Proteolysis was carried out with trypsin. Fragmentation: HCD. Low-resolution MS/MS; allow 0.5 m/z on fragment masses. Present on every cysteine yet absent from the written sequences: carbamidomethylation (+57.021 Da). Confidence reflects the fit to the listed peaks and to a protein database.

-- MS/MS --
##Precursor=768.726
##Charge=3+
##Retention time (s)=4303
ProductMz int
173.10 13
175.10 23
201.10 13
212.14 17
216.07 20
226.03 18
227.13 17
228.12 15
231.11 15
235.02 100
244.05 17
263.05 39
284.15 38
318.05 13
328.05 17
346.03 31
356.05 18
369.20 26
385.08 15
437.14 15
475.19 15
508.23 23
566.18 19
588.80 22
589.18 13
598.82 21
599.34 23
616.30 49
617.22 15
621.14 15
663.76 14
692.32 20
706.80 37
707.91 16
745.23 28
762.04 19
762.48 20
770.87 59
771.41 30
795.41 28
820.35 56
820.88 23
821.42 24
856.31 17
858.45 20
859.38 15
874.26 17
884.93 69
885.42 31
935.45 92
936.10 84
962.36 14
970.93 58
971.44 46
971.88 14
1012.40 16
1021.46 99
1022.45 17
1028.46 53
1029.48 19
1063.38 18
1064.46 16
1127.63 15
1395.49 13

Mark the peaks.
y1 +R at 175.10; y3 +PP at 369.20; y10 2+ at 599.34; y11 2+ +E at 663.76; y12 2+ +S at 706.80; y13 2+ +Q at 770.87; y14 2+ +V at 820.35; y15 2+ +E at 884.93; y16 2+ +T at 935.45; y17 2+ +A at 970.93; y18 2+ +T at 1021.46; b2 +DF at 263.05; y6-NH3 at 795.41; b3-H2O at 346.03; a2 at 235.02; y4-NH3 or a5 at 508.23

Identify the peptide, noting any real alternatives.
DFTATEVQSESALLTWRPPR (prob. 99%)

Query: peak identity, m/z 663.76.
The peak at m/z 663.76 belongs to y11 2+, i.e. the last 11 residues (ESALLTWRPPR), charge 2+.

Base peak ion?
What appears at m/z 235.02 is a2, namely the first 2 residues (DF), charge 1+, minus CO.